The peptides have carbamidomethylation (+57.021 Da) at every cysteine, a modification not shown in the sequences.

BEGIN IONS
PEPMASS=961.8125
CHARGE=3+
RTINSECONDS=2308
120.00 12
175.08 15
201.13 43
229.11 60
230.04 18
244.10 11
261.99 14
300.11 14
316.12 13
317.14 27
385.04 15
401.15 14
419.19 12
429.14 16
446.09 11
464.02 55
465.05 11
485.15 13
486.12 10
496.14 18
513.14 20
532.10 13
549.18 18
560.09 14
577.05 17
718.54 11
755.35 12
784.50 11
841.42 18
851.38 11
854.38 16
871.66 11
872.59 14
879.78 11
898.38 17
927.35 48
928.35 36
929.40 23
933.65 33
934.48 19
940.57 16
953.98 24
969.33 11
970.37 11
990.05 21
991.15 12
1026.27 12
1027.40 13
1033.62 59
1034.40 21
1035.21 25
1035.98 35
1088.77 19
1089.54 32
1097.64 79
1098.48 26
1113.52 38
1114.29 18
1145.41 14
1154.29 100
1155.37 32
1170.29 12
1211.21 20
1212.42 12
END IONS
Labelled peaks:
755.35,y6
854.38,y7 +V
969.33,y8 +D
841.42,y14 2+
898.38,y15 2+ +L
933.65,y16 2+ +A
990.05,y17 2+ +I
1033.62,y18 2+ +S
1154.29,y20 2+ +IQ
317.14,b3 +SDN
464.02,b4 +M(ox)
577.05,b5 +I
1089.54,b10
300.11,b3-NH3
446.09,b4-H2O
175.08,y1 or a2
1097.64,y9 or y19 2+
120.00,imm. F
465.05,b4 M+1
Rank 1: SDNM(ox)IIQSIALLDQLDKDVNTFSMR (99%)
Modified residues: oxidation on M4; Elemental formula: C122H203N33O43S2; Theoretical neutral mass: 2882.4154 Da; Bonds covered: 11 of 24; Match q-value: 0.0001; Taxon: Drosophila melanogaster; Neutral mass: 2882.416 Da; Order not fixed by the main ion series: S1-N3, I6-Q7, L12-K17, N20-R25

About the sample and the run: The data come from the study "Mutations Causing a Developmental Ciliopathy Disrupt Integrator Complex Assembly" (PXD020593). The study's record names Drosophila melanogaster and Homo sapiens. The sample: strain: S2. The protease used was trypsin. Acquisition instrument: Orbitrap Fusion. Fragments were measured at unit resolution, so match them within 0.5 m/z.